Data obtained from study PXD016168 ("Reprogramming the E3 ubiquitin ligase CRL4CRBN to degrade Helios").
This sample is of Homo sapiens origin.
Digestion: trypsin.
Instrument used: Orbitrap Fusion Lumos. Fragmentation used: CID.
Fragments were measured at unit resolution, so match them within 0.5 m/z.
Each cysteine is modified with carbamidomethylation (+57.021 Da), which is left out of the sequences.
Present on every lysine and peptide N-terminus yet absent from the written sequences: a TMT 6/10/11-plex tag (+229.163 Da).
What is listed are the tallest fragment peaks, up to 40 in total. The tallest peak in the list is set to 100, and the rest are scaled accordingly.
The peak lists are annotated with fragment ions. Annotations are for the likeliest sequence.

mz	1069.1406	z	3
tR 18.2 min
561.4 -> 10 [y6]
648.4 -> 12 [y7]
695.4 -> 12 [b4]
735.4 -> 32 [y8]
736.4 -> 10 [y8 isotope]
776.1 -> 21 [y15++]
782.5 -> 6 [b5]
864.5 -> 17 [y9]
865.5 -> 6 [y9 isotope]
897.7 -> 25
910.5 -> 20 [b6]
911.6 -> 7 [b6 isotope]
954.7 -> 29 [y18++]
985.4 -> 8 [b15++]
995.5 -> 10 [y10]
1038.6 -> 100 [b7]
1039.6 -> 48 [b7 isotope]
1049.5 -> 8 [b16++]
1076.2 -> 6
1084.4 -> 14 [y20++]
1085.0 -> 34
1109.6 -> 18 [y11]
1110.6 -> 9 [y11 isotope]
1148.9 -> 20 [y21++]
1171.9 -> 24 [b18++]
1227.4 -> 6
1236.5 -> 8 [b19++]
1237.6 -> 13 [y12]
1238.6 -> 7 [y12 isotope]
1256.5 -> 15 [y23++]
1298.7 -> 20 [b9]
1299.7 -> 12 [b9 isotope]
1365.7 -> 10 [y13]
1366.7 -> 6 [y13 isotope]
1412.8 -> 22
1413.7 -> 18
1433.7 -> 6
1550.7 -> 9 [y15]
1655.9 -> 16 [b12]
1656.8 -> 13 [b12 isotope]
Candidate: QSSYSQQPYN(deam)NQGQQQNMESSGSQGGR
Conf.: tentative
Alternatives: QSSYSQQPYNN(deam)QGQQQNMESSGSQGGR, speculative; QSSYSQQPYNNQ(deam)GQQQNMESSGSQGGR, speculative